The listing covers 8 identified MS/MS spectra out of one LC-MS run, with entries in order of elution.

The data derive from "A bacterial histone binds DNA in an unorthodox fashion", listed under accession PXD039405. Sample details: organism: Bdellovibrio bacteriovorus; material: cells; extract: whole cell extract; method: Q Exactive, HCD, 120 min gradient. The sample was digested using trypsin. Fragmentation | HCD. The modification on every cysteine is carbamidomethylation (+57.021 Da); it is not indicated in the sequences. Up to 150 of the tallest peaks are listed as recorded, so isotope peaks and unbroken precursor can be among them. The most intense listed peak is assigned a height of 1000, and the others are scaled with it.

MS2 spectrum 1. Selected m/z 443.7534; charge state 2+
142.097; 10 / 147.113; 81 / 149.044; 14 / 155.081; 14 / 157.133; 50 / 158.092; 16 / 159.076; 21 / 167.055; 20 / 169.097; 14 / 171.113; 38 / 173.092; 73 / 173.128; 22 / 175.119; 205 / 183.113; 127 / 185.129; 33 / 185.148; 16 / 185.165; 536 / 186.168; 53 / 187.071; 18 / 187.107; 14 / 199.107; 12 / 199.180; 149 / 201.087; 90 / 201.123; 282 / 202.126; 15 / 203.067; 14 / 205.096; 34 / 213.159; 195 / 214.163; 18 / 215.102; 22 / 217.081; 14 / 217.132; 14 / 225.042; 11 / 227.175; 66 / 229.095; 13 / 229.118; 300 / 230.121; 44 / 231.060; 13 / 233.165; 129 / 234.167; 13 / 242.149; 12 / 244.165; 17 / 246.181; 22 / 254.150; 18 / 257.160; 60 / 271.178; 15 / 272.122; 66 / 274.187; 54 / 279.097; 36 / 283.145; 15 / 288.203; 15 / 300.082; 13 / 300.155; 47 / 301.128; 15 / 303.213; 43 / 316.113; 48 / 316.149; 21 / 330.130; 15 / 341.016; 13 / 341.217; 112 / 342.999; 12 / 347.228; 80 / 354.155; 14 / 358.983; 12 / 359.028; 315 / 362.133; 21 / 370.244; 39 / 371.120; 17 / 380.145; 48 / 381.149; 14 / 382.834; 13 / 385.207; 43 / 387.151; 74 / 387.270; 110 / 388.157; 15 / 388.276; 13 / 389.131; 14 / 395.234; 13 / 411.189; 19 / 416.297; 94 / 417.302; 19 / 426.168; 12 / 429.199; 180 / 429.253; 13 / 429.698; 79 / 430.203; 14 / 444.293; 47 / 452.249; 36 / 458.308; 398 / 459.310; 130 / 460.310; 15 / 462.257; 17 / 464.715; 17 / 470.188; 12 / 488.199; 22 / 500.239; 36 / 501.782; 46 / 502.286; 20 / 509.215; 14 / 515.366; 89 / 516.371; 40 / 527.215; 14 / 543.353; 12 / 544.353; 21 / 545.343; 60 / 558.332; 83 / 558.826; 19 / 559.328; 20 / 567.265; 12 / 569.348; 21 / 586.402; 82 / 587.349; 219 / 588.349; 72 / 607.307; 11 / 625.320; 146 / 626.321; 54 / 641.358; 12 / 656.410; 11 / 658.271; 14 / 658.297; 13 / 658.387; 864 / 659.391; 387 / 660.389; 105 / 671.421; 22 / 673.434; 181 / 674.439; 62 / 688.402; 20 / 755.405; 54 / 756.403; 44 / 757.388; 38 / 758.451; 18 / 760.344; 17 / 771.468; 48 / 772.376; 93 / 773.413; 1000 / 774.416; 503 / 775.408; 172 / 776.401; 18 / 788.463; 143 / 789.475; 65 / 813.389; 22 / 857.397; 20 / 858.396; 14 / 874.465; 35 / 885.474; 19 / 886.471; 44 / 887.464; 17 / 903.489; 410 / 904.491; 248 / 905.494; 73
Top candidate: IDAEALVR
Confidence: 99%
Modifications: none
Peak annotations: y7 at 773.413, y6 at 658.387, internal LV-28 at 185.165, y7 iso1 at 774.416, y4 at 458.308, y6 iso1 at 659.391, b2 at 229.118, a2 at 201.123, y5 at 587.349, y1 at 175.119, internal LV at 213.159, b4 at 429.199, y4 iso1 at 459.310, y3 at 387.270, y6 iso2 at 660.389, internal AE at 201.087, internal DAEA at 387.151, internal AE-28 at 173.092, y5 iso1 at 588.349, internal AEA at 272.122, y2-17 at 257.160, y2 at 274.187, y7-18 at 755.405, internal LV-28 iso1 at 186.168, internal AL-28 at 157.133, internal DAE at 316.113, b3 at 300.155, y7-18 iso1 at 756.403, b2 iso1 at 230.121, internal AEAL at 385.207, y3-17 at 370.244, b5 at 500.239, internal AL at 185.129, internal DA-28 at 159.076, b4-18 at 411.189, internal LV iso1 at 214.163, internal DA at 187.071, y1-17 at 158.092, a2 iso1 at 202.126, y4 iso2 at 460.310, internal DAEA iso1 at 388.157, b4 iso1 at 430.203, y3 iso1 at 388.276, y6-17 at 641.358

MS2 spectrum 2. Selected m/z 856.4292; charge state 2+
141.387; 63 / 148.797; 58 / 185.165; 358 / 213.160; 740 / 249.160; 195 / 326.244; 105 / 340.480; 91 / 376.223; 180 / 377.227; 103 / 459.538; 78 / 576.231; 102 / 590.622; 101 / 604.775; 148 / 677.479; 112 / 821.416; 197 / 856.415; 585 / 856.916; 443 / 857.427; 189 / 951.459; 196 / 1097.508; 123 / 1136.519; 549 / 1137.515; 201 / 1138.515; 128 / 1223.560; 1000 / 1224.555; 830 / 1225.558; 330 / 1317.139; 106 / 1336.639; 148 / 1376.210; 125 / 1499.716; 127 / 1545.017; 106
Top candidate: VLYISGEESVSQTGSR
Confidence: 90%
Modifications: none
Peak annotations: y12 at 1223.560, y12 iso1 at 1224.555, b2 at 213.160, y11 at 1136.519, a2 at 185.165, y12 iso2 at 1225.558, y11 iso1 at 1137.515, y8 at 821.416, b3 at 376.223, y13 at 1336.639, y11 iso2 at 1138.515, y14 at 1499.716

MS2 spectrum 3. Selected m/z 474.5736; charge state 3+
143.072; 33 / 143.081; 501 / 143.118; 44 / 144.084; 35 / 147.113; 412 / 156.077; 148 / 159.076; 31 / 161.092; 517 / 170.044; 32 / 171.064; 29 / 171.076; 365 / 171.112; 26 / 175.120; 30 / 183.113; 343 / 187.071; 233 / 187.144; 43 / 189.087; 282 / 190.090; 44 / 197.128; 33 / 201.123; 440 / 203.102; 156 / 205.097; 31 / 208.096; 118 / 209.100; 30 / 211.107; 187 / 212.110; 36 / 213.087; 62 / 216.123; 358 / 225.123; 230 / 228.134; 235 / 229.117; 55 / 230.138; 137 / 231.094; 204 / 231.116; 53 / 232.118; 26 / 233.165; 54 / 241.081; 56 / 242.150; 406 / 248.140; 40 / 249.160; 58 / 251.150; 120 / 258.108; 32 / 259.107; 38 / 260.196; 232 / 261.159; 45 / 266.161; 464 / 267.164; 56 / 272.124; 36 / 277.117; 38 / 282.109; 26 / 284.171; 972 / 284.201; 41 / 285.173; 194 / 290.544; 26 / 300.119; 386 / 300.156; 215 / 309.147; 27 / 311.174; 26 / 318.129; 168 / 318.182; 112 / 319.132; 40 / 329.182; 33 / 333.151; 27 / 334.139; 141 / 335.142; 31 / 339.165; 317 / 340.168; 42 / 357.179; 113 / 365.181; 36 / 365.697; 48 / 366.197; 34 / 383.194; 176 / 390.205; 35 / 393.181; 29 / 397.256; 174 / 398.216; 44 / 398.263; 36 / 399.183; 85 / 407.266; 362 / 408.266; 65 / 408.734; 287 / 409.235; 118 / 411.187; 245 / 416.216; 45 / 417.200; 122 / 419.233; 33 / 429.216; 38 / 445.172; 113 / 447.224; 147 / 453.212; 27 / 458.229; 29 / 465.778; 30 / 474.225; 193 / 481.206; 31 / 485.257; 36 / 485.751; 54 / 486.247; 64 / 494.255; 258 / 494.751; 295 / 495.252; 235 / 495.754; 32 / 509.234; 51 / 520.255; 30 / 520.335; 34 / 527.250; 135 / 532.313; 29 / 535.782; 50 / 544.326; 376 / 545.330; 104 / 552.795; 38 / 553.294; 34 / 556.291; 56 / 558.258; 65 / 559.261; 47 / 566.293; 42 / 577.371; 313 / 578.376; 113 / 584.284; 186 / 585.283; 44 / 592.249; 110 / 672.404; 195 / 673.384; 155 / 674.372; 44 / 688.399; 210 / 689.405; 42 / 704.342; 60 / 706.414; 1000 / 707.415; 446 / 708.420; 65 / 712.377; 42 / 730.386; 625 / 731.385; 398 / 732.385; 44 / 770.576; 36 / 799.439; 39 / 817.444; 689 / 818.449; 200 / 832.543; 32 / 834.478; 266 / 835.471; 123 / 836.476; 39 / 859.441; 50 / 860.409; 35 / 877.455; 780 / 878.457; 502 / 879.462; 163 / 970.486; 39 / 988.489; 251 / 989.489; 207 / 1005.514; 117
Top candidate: STEVQFGEFIHK
Confidence: 99%
Modifications: none
Peak annotations: y2 at 284.171, y7 at 877.455, y6 at 730.386, a2 at 161.092, y7 iso1 at 878.457, y2-18 at 266.161, y1 at 147.113, y6 iso1 at 731.385, b3-18 at 300.119, y4 at 544.326, b2-18 at 171.076, internal EVQ-18 at 339.165, y8-17(2+) at 494.751, b2 at 189.087, y8-18(2+) at 494.255, y8-17 at 988.489, y8-17(2+) iso1 at 495.252, y8-17 iso1 at 989.489, y2 iso1 at 285.173, y3 at 397.256, b3 at 318.129, y7 iso2 at 879.462, internal GEFI at 447.224, internal FGE at 334.139, b5-18 at 527.250, b4 at 417.200, y8 at 1005.514, internal EVQ at 357.179, y4 iso1 at 545.330, b4-18 at 399.183, y2-18 iso1 at 267.164, y7-18 at 859.441, y6(2+) at 365.697, b2 iso1 at 190.090, internal FIH at 398.216, y6 iso2 at 732.385, y6-18 at 712.377, internal EVQ-18 iso1 at 340.168, b3 iso1 at 319.132, y9(2+) at 552.795, y3 iso1 at 398.263, internal EFI at 390.205, y6(2+) iso1 at 366.197, y9(2+) iso1 at 553.294, y8-17(2+) iso2 at 495.754, internal FGE iso1 at 335.142, internal FGEF at 481.206

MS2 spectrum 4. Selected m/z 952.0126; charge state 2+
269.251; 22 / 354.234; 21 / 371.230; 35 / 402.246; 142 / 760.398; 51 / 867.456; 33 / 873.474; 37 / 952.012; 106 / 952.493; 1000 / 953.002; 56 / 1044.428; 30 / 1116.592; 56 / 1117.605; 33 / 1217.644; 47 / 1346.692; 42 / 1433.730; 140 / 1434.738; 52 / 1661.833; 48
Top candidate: KIEVSETGSVLSVGDGVAR
Confidence: 99%
Modifications: none
Peak annotations: y4 at 402.246, y15 at 1433.730, prec(2+) at 952.012, y12 at 1116.592, y15 iso1 at 1434.738, y8 at 760.398, y17 at 1661.833, y13 at 1217.644, y14 at 1346.692, y9 at 873.474, b3 at 371.230, y12 iso1 at 1117.605

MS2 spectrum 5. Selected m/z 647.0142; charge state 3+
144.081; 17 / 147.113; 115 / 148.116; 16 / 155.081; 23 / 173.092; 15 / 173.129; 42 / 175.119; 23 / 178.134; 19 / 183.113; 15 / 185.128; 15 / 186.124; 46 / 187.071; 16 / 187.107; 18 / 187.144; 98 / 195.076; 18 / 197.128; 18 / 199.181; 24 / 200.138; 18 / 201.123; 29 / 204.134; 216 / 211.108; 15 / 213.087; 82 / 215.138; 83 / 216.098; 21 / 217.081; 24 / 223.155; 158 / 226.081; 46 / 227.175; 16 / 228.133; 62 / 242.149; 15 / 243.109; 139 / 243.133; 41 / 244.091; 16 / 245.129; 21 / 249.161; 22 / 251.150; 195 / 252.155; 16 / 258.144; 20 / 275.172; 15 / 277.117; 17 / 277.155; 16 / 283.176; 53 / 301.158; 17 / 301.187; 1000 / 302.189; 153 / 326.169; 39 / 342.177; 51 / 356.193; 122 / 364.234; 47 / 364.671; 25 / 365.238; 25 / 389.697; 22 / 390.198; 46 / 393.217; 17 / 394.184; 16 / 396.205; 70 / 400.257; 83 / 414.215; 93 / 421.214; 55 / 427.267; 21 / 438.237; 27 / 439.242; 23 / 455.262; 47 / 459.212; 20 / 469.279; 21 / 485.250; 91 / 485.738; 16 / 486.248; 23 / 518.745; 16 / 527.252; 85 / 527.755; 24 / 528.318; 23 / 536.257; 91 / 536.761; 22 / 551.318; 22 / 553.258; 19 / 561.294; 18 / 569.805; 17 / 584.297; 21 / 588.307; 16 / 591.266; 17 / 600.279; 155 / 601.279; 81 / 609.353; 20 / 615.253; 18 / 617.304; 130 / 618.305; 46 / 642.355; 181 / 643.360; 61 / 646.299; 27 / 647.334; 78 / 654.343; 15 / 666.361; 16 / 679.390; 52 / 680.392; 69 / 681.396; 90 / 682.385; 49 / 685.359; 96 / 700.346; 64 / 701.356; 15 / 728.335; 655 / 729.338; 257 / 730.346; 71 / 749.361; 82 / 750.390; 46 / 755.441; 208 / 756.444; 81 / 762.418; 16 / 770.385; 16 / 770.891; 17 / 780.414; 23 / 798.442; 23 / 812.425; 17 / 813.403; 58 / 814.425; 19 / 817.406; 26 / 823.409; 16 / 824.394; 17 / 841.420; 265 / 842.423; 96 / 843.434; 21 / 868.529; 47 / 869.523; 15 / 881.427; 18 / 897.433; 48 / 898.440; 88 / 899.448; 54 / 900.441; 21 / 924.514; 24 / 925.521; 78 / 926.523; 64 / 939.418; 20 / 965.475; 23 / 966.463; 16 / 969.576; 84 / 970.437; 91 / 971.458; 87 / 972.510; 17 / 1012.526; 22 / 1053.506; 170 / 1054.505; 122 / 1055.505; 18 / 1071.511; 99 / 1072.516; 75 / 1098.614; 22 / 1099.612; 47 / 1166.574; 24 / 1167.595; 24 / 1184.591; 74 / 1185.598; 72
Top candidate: HIYADQIETLLNQVPGK
Confidence: 99%
Modifications: none
Peak annotations: y3 at 301.187, b6 at 728.335, b7 at 841.420, b6 iso1 at 729.338, y2 at 204.134, y7 at 755.441, b2 at 251.150, y6 at 642.355, b9-18 at 1053.506, a2 at 223.155, b5 at 600.279, y3 iso1 at 302.189, internal NQ at 243.109, b9-18 iso1 at 1054.505, internal LNQ at 356.193, y1 at 147.113, b9 at 1071.511, internal TL-28 at 187.144, b7 iso1 at 842.423, b3 at 414.215, b4 at 485.250, b9(2+) at 536.257, b9-18(2+) at 527.252, y9 at 969.576, internal TL at 215.138, y4 at 400.257, y7 iso1 at 756.444, b5 iso1 at 601.279, b9 iso1 at 1072.516, b10 at 1184.591, b10 iso1 at 1185.598, b6 iso2 at 730.346, b3-18 at 396.205, a6 at 700.346, internal LN at 228.133, y6 iso1 at 643.360, b7(2+) at 421.214, y3-18 at 283.176, internal NQV at 342.177, internal LNQV at 455.262, y8 at 868.529, y2-18 at 186.124, b4(2+) at 243.133, b6(2+) at 364.671, b9-18(2+) iso1 at 527.755, b10-18 at 1166.574, internal LL-28 at 199.181, internal PG at 155.081, y5 at 528.318, b9(2+) iso1 at 536.761, y10 at 1098.614, internal IY-28 at 249.161, internal LLNQ at 469.279, b7 iso2 at 843.434, internal DQ-28 at 216.098, b10-17(2+) at 584.297, internal VP at 197.128, b9-18 iso2 at 1055.505, y2-17 at 187.107, internal LN-28 at 200.138, b13(2+) iso1 at 770.891, b7-17 at 824.394, internal DQ at 244.091, b8(2+) at 485.738, internal LL at 227.175, b2 iso1 at 252.155, y1 iso1 at 148.116, internal IY at 277.155, b13(2+) at 770.385, b7-18 at 823.409, internal AD at 187.071, internal QI at 242.149

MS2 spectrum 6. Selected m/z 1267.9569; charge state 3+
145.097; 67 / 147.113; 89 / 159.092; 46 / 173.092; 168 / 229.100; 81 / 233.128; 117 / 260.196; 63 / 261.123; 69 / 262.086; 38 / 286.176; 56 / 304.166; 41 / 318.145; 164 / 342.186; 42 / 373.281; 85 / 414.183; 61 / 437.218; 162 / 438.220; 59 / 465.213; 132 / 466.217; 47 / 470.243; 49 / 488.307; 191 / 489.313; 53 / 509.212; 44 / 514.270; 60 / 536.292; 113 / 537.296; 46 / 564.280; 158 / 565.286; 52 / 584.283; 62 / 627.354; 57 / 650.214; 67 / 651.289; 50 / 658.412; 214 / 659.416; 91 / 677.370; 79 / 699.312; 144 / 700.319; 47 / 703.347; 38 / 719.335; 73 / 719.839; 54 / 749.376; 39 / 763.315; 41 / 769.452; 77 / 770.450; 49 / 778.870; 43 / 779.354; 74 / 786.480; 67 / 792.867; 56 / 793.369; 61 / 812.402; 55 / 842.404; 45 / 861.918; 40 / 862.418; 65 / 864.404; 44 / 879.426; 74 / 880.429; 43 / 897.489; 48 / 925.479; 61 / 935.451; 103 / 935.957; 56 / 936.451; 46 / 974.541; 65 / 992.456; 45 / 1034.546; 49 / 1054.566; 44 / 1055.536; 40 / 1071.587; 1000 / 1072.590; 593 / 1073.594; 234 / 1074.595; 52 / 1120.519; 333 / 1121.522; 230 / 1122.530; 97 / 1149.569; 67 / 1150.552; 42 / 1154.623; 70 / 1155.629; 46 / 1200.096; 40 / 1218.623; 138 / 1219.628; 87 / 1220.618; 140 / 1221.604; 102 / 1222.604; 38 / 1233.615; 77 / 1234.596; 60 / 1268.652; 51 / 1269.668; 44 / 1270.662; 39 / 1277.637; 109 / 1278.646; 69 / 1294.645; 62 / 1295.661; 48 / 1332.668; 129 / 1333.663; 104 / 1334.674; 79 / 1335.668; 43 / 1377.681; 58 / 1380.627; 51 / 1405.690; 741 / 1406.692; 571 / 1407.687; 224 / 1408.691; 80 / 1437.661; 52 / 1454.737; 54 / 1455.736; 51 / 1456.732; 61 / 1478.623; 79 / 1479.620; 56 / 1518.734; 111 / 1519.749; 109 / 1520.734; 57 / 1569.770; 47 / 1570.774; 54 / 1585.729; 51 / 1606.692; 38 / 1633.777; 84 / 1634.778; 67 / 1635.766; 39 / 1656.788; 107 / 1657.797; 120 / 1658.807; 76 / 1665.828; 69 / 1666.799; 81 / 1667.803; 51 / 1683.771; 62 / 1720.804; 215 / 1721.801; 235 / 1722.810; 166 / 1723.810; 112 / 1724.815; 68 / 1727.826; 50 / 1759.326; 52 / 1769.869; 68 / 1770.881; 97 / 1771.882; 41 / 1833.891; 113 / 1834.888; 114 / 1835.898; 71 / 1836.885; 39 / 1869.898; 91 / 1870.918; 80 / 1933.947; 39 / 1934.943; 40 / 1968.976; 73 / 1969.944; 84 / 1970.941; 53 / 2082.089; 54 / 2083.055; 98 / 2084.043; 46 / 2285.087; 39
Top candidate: TALPMIQAAHDAGQPYGFVISDWNM[Oxidation]PGMQGIDLLK
Confidence: 99%
Modifications: oxidation on M25
Peak annotations: y10 at 1071.587, b14 at 1405.690, y10 iso1 at 1072.590, b14 iso1 at 1406.692, y15 iso1 at 1721.801, y10 iso2 at 1073.594, b14 iso2 at 1407.687, y15 at 1720.804, y6 at 658.412, y4 at 488.307, b2 at 173.092, y15 iso2 at 1722.810, internal PYG at 318.145, internal PYGFV at 564.280, b12 at 1220.618, y11 at 1218.623, internal PYGF at 465.213, y12 at 1332.668, b31(2+) at 1657.797, internal PY-28 at 233.128, y16 iso1 at 1834.888, y16 at 1833.891, y10(2+) at 536.292, y15 iso3 at 1723.810, y13 at 1518.734, y13 iso1 at 1519.749, b13 at 1277.637, y12 iso1 at 1333.663, b18(2+) at 935.451, y6 iso1 at 659.416, b18 at 1869.898, y1 at 147.113, y11 iso1 at 1219.628, y3 at 373.281, y14 at 1633.777, internal PM at 229.100, b14 iso3 at 1408.691, internal PYGFVI at 677.370, y12 iso2 at 1334.674, y7-17 at 769.452, b19 at 1968.976, y16 iso2 at 1835.898, y11-64 at 1154.623, internal PY at 261.123, b13 iso1 at 1278.646, b16 at 1665.828, a2 at 145.097, y7 at 786.480, y14 iso1 at 1634.778, b11 at 1149.569, y9 at 974.541, b17(2+) iso1 at 862.418, y2 at 260.196, internal PGMQGI at 584.283, internal PGMQ at 414.183, b5 at 514.270, b6 at 627.354, b3 at 286.176, b18(2+) iso1 at 935.957, y14-64 iso1 at 1570.774, y4 iso1 at 489.313, internal PYGFV iso1 at 565.286, y10 iso3 at 1074.595, b10 at 1034.546, y7-17 iso1 at 770.450, internal PMIQ at 470.243, b9 at 897.489, internal PYGF iso1 at 466.217, y14-64 at 1569.770, imm W at 159.092, y11-64 iso1 at 1155.629, b18(2+) iso2 at 936.451, y10-17 at 1054.566, y12 iso3 at 1335.668, y20(2+) at 1150.552, internal LPM at 342.186, internal GFV at 304.166, b17(2+) at 861.918, internal NM[Oxidation] at 262.086, b14(2+) at 703.347

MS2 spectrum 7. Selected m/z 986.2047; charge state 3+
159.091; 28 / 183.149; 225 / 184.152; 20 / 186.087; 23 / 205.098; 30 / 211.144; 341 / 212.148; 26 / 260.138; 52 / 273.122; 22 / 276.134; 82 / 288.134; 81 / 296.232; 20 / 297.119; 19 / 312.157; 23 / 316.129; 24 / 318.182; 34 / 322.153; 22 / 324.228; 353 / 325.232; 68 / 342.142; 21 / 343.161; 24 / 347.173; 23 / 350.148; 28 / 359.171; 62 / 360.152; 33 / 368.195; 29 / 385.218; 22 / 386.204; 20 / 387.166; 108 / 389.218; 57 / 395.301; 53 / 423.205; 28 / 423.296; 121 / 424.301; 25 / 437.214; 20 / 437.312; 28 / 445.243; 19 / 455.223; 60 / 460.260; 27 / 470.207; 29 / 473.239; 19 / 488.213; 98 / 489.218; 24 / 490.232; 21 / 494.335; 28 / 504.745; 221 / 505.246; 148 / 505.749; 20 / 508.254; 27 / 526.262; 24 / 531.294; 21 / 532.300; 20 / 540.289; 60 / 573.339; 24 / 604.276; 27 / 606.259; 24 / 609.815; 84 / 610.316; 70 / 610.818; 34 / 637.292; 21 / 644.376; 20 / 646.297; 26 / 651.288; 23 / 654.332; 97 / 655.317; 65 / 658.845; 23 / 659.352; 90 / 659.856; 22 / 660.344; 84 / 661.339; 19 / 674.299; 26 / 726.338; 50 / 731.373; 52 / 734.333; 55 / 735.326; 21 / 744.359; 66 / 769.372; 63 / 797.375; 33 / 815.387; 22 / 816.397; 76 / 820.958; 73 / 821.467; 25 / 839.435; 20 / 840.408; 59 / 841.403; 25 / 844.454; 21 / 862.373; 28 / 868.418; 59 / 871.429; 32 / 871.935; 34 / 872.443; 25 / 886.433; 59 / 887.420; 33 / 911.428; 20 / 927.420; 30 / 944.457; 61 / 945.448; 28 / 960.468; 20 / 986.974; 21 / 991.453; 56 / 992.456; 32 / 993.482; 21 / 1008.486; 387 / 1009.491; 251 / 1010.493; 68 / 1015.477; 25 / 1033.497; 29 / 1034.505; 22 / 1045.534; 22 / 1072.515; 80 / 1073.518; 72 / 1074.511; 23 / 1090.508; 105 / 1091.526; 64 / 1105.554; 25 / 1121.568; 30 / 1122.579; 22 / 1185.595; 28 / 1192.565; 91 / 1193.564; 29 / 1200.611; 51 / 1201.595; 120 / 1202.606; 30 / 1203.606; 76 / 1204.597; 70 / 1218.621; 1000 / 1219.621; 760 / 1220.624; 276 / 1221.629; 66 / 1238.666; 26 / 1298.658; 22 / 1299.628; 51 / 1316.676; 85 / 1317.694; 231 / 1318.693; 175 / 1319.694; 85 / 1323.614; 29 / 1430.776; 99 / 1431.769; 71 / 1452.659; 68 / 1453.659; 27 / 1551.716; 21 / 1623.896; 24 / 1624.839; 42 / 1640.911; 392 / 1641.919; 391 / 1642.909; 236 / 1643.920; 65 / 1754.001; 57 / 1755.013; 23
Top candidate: GGASSIAEAAAFGIIPIIVPLPAADNHQQK
Confidence: 99%
Modifications: none
Peak annotations: y11 at 1218.621, y11 iso1 at 1219.621, y15 at 1640.911, y15 iso1 at 1641.919, y9 at 1008.486, internal IIP at 324.228, internal IP at 211.144, y11 iso2 at 1220.624, y9 iso1 at 1009.491, y15 iso2 at 1642.909, y12 at 1317.694, internal IP-28 at 183.149, y9(2+) at 504.745, y12 iso1 at 1318.693, y9(2+) iso1 at 505.246, internal PIIV at 423.296, y11-17 at 1201.595, b13 at 1090.508, y13 at 1430.776, y5 at 654.332, y12(2+) at 659.352, b15 at 1316.676, y12 iso2 at 1319.694, y11(2+) at 609.815, internal AFG at 276.134, b13-18 at 1072.515, b14 at 1203.606, y15(2+) at 820.958, b13-18 iso1 at 1073.518, y13 iso1 at 1431.769, y11(2+) iso1 at 610.316, y9 iso2 at 1010.493, internal IIP iso1 at 325.232, b9 at 744.359, y11 iso3 at 1221.629, y15 iso3 at 1643.920, b6-18 at 455.223, y4 at 540.289, b11-18 at 868.418, y7 at 840.408, b11 at 886.433, internal AFGI at 389.218, y16 at 1754.001, y9-17 at 991.453, y11-18 at 1200.611, b9-18 at 726.338, y11(2+) iso2 at 610.818, internal FGI at 318.182, b10-18 at 797.375, b5 at 360.152, y9-17 iso1 at 992.456, y10 at 1121.568, y11-17 iso1 at 1202.606, internal FG at 205.098, b12 at 1033.497, internal IIPI at 437.312, b14-18 at 1185.595, internal IP iso1 at 212.148, internal PIIV iso1 at 424.301, y15(2+) iso1 at 821.467, b12-18 at 1015.477, internal PAADNH at 606.259, y15-17 at 1623.896, b7-18 at 526.262, internal AEAA at 343.161, b3 at 186.087, internal AAFG at 347.173, y16 iso1 at 1755.013, y12(2+) iso1 at 659.856, b12 iso1 at 1034.505, y10 iso1 at 1122.579, b4 at 273.122, b10 at 815.387, b15-18 at 1298.658, y3-18 at 385.218, b5-18 at 342.142, y3-17 at 386.204, y9(2+) iso2 at 505.749, y8 at 911.428, internal IP-28 iso1 at 184.152, a6 at 445.243, b6 at 473.239

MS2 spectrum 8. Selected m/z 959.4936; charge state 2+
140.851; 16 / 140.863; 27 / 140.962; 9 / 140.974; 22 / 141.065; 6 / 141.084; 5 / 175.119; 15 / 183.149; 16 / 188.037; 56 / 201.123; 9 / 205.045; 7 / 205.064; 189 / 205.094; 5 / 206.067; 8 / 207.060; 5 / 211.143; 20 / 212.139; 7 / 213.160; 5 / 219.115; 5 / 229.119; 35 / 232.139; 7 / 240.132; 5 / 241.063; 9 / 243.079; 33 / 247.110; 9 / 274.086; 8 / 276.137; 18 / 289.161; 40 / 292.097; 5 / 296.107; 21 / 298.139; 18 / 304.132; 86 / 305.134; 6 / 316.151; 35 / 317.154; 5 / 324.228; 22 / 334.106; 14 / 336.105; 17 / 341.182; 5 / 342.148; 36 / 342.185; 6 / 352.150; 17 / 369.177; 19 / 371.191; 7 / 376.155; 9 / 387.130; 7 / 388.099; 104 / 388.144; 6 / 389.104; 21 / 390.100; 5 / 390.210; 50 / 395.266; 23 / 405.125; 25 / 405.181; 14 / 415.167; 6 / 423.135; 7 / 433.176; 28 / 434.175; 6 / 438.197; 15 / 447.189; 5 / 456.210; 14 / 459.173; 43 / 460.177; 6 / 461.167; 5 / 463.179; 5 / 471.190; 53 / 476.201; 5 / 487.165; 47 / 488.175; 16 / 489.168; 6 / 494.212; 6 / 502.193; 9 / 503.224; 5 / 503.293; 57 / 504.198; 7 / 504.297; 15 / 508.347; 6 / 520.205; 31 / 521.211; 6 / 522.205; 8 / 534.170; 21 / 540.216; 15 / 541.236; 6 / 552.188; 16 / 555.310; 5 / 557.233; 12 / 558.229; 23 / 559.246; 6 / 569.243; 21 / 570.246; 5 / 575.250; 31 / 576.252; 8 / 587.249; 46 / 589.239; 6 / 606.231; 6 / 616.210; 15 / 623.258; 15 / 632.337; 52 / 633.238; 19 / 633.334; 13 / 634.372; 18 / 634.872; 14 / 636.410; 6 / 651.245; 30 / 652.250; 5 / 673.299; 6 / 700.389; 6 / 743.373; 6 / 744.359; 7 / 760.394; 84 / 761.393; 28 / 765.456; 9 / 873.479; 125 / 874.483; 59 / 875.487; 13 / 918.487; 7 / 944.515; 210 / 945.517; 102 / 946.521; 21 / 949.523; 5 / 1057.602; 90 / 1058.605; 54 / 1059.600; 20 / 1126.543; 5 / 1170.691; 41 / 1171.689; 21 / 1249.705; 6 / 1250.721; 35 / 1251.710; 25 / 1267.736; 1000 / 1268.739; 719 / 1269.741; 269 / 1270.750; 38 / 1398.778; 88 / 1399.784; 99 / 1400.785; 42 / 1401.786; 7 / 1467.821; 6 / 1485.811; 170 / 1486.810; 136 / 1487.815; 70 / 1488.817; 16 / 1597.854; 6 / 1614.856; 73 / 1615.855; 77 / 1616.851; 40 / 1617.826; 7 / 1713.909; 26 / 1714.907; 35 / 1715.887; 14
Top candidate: GM[Oxidation]VESMPLLALQELTGGR
Confidence: 99%
Modifications: oxidation on M2
Peak annotations: y12 at 1267.736, y12 iso1 at 1268.739, y12 iso2 at 1269.741, y9 at 944.515, b2 at 205.064, y14 at 1485.811, y14 iso1 at 1486.810, y8 at 873.479, y9 iso1 at 945.517, y13 iso1 at 1399.784, y10 at 1057.602, y13 at 1398.778, b3 at 304.132, y7 at 760.394, y15 iso1 at 1615.855, y15 at 1614.856, y14 iso2 at 1487.815, y8 iso1 at 874.483, y5 at 503.293, y10 iso1 at 1058.605, y6 at 632.337, y4 at 390.210, b6-64 at 587.249, y13 iso2 at 1400.785, y11 at 1170.691, y3 at 289.161, y15 iso2 at 1616.851, y12 iso3 at 1270.750, y16 iso1 at 1714.907, internal VES at 316.151, y12-17 at 1250.721, internal VE at 229.119, b5 at 520.205, b6 at 651.245, y7 iso1 at 761.393, b4 at 433.176, y16 at 1713.909, internal PLLA at 395.266, internal PLL at 324.228, y11 iso1 at 1171.689, y9 iso2 at 946.521, y10 iso2 at 1059.600, internal PL at 211.143, b4-64 at 369.177, b6-18 at 633.238, internal VES-18 at 298.139, a3 at 276.137, y12(2+) at 634.372, y14 iso3 at 1488.817, internal PL-28 at 183.149, y5 iso1 at 504.297, y1 at 175.119, a4 at 405.181, y12(2+) iso1 at 634.872, b5-64 at 456.210, y8 iso2 at 875.487, internal M[Oxidation]V at 247.110, internal M[Oxidation]VE at 376.155, internal VE-28 at 201.123, b5-18 at 502.193, b2 iso1 at 206.067, internal LQE at 371.191, y13 iso3 at 1401.786, y2 at 232.139, b3 iso1 at 305.134, y7-17 at 743.373, b4-18 at 415.167, internal PLLALQ at 636.410, b4 iso1 at 434.175, internal PLLAL at 508.347, b5 iso1 at 521.211, b2-64 at 141.065, internal MPL at 342.185, b3-64 at 240.132, internal VESM at 447.189, internal M[Oxidation]V-28 at 219.115, b6 iso1 at 652.250, internal VES iso1 at 317.154